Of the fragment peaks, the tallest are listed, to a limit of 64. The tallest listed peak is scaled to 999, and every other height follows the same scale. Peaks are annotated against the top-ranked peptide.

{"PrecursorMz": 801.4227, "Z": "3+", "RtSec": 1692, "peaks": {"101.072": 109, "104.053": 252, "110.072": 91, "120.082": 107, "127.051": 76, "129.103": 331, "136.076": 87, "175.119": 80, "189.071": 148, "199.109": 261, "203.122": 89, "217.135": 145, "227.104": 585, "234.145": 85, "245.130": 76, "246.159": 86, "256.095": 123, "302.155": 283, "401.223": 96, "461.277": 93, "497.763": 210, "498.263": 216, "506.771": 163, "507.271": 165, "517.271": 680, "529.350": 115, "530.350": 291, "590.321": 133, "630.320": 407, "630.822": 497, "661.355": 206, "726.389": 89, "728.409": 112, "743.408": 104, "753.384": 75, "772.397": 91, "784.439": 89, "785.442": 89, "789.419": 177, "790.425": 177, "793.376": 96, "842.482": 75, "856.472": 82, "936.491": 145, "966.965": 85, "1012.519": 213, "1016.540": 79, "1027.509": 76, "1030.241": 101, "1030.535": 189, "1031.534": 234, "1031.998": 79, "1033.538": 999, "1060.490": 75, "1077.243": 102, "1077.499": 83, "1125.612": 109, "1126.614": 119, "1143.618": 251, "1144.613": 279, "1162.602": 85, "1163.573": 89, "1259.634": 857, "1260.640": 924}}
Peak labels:
y2 +SK 234.145
y4 +NL 461.277
y5 +E 590.321
y6 +A 661.355
y7 +Q 789.419
y8 +F 936.491
y9 +P 1033.538
y9^2 517.271
y11 +PE 1259.634
y11^2 630.320
b2 +MG 189.071
b3 +I 302.155
b4 +V 401.223
b7 +KAQ 728.409
b8 +Q 856.472
b10 +SS 1030.535
b11 +L 1143.618
y1-H2O 129.103
y7-NH3 772.397
b10-H2O 1012.519
b10-H2O^2 506.771
b11-H2O 1125.612
b11-NH3 1126.614
internal PE-CO 199.109
internal PF-CO 217.135
internal PE 227.104
internal PF 245.130
Imm-Q 101.072
Imm-M 104.053
Imm-F 120.082
b10-H2O^2 isotope 507.271
y11^2 isotope 630.822
y7 isotope 790.425
b10 isotope 1031.534
b11 isotope 1144.613
y11 isotope 1260.640
Ranking:
  MGIVKAQQSSLPEPFQAENLSK: 99%
Formula: C105H172N28O34S | Precursor error: +6.3 ppm | Explained intensity: 77% | Bond coverage: 14 of 21 | Source protein: Putative adenylylsulfate reductase-associated electron transfer protein QmoB (SAMN02745219_03060, A0A1M6L585) | Protein positions: 115-136 | Measured neutral mass: 2401.246 Da

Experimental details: The analysed material came from Desulfofundulus sp. TPOSR. Protein digestion was performed with trypsin. Fragmentation was carried out by HCD, with Orbitrap Exploris 480 as the instrument.